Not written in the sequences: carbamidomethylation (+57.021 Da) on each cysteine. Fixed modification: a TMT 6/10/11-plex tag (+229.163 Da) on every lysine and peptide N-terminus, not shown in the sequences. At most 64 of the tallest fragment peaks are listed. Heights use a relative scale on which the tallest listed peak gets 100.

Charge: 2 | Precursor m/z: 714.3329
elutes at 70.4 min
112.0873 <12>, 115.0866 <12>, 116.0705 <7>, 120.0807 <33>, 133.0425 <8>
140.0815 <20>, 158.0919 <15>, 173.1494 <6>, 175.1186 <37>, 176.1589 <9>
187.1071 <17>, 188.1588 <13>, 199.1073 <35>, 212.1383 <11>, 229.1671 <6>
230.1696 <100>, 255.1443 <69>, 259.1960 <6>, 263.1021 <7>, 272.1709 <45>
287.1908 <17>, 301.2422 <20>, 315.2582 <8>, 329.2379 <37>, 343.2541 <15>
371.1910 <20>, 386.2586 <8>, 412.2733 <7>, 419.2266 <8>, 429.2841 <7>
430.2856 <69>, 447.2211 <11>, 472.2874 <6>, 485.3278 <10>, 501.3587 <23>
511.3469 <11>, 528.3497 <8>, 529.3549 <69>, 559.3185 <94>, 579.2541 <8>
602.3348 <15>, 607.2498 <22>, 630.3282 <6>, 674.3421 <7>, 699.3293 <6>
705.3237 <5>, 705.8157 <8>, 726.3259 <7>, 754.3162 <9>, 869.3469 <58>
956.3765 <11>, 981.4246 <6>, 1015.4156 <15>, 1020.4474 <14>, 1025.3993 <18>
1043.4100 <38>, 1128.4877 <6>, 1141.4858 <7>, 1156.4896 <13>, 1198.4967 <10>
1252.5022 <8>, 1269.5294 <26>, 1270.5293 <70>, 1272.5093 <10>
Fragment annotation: Imm-R-NH3 (112.09); Imm-F (120.08); Imm-C(cam) (133.04); y(1)-NH3 (158.09); y(1) (175.12); intact tag (230.17); y(2)-NH3 (255.14); a(1) (259.20); int FD (263.10); y(2) (272.17); b(1) (287.19); a(2) (419.23); b(2) (447.22); y(4) (472.29); y(5) (559.32); a(3) (579.25); b(3) (607.25); y(6) (674.34); precursor-H2O++ (705.32); precursor-NH3++ (705.82); a(4) (726.33); b(4) (754.32); b(5) (869.35); b(6) (956.38); a(7) (1015.42); b(7)-H2O (1025.40); b(7) (1043.41); b(8) (1156.49)
Hits:
  GCCFDSSIPR (0.99)
Modified residues: only the fixed ones
Calculated monoisotopic mass: 1426.6536 Da
Precursor mass error: -1.7 ppm
Explained intensity: 52%
Cleavages seen: 9 of 9
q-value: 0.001
Source protein: Trefoil factor 3 (TFF3, F7DVQ8)
Species: Equus caballus
Order not fixed by the main ion series: none

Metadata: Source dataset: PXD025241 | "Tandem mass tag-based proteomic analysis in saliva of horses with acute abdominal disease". The sample was taken from Equus caballus. The study asks how the salivary proteome of horses changes with acute abdominal disease, to find possible biomarkers. Saliva from diseased horses and healthy horses was labelled with TMT 6-plex and run in multiplexed sets, each containing a pooled internal standard. The peptides result from digestion with trypsin. The data come from Q Exactive Plus.